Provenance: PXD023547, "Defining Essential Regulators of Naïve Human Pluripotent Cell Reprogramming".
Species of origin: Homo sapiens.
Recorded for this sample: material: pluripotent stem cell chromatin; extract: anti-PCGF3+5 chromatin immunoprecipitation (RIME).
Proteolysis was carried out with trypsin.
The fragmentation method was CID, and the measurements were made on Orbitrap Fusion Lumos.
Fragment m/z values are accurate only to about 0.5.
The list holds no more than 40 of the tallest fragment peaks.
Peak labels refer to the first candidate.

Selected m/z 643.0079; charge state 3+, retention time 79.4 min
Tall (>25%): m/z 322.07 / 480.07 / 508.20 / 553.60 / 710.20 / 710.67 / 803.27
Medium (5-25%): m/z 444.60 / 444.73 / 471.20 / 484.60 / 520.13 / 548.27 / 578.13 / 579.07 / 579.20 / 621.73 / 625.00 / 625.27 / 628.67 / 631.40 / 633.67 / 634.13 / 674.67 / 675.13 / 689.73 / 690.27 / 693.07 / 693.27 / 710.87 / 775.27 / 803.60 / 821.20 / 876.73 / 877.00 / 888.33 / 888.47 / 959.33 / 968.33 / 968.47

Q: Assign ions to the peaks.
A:
- y2, 322.07
- b6-H2O++, 471.20
- b6++, 480.07
- y7++, 484.60
- y3, 508.20
- y8++, 520.13
- b7++, 553.60
- y4, 579.20
- y10++, 634.13
- b9++, 674.67
- y5, 693.07
- b10++, 710.20
- b4, 775.27
- b11++, 803.27
- y6, 821.20
- b12++, 876.73
- b5, 888.33
- b6, 959.33
- y7, 968.33

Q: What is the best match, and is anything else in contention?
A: [+304.2071]-ELLDLAM[+15.9949]QNAWFR
Probability correct: 99%
Other candidates: none close

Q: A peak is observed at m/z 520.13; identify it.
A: m/z 520.13 is due to y8++, that is, the last 8 residues (AMQNAWFR), charge 2+.

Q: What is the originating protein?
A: ATP-dependent RNA helicase DDX42 (DDX42, Q86XP3), residues 627 to 639.

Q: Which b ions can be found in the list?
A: b4, b5, b6, b7, b9, b10, b11 and b12.